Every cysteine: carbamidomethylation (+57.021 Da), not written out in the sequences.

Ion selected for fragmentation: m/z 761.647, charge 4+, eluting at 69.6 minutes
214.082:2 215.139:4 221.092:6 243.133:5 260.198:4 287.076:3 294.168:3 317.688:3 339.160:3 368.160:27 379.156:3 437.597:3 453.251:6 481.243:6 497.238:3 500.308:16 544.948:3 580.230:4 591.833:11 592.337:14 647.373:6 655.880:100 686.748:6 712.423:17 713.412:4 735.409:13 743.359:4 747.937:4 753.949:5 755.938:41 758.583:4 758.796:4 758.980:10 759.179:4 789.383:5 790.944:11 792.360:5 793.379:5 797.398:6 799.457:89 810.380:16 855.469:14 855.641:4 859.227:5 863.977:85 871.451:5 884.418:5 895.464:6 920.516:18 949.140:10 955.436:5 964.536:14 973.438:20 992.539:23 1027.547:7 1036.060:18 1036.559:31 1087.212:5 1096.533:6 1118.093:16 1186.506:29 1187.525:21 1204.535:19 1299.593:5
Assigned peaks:
ion	m/z
int LE-CO	215.139
b2+	221.092
int LE	243.133
y2+	260.198
b3+	368.160
a4+	453.251
b4+	481.243
y8++	500.308
y11-NH3++	647.373
y11++	655.880
y12++	712.423
y13++	755.938
y14-NH3++	790.944
b8-H2O+	792.360
y14++	799.457
b8+	810.380
y15-NH3++	855.469
y15++	863.977
y16++	920.516
b9-H2O+	955.436
b9+	973.438
y18++	992.539
y19-NH3++	1027.547
y19++	1036.060
y19++ isotope	1036.559
b12-H2O+	1186.506
b12+	1204.535
b13-H2O+	1299.593
Proposed peptide: YGFLGGSQYSGSLESSIPVDVARQRELK (very strong)
Neutral mass: 3042.559 Da

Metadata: This one is from Homo sapiens. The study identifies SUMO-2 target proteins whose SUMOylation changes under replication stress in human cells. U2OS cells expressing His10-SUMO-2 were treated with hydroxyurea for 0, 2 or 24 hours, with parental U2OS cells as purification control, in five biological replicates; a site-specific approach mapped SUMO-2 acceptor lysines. The sample: strain: U2OS; treatment: hydroxyurea; time: 2 h; extract: His10-SUMO-2 conjugate purification (denaturing). The digest was prepared with trypsin. Peptides were fragmented with HCD.